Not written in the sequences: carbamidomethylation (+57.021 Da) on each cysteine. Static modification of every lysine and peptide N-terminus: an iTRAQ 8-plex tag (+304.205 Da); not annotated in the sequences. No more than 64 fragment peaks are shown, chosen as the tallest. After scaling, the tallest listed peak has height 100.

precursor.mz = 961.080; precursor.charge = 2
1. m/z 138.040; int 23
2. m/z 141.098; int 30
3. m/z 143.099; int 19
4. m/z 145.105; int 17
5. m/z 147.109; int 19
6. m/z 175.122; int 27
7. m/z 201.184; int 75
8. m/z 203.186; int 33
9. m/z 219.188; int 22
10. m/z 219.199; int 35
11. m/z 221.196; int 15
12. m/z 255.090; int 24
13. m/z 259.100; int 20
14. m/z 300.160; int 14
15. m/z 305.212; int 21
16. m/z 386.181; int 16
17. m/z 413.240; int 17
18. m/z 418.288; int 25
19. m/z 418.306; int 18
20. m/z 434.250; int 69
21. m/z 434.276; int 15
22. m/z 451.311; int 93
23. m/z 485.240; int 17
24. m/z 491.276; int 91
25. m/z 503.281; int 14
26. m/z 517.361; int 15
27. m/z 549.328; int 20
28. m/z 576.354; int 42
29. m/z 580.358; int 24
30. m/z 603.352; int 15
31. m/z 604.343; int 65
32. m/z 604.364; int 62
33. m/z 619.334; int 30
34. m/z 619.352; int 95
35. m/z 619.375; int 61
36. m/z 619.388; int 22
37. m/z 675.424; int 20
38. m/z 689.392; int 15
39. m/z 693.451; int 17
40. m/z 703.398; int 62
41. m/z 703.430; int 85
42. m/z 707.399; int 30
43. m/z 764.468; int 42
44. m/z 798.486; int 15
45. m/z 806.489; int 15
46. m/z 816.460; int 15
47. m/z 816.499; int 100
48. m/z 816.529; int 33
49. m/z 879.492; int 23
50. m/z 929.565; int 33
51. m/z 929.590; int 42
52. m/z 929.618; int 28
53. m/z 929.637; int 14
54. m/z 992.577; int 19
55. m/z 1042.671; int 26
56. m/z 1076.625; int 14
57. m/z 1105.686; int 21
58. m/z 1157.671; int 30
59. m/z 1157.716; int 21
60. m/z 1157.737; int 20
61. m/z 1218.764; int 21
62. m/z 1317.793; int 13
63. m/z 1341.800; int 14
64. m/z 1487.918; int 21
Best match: EGLVLLIDAIEK (0.99)
Monoisotopic mass: 1920.1757 Da
Cleavages seen: 11 of 11
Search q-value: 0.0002
Matched peaks:
305.21,whole tag
434.25,b1
451.31,y1
491.28,b2
576.35,a3
580.36,y2
604.36,b3
675.42,y3-H2O
693.45,y3
703.43,b4
764.47,y4
798.49,b5-H2O
816.50,b5
879.49,y5
929.59,b6
992.58,y6
1042.67,b7
1105.69,y7
1157.72,b8
1218.76,y8
1341.80,b10
1487.92,y11

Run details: The analysed material came from Arachis hypogaea. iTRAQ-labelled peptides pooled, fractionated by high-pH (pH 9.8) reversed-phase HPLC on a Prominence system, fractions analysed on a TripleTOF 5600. Experimental condition: run type: fraction series; material: shell; extract: high-pH reversed-phase peptide fraction; itraq channels: mixed treatment conditions. Protease for the digest: trypsin. Source instrument: TripleTOF 5600.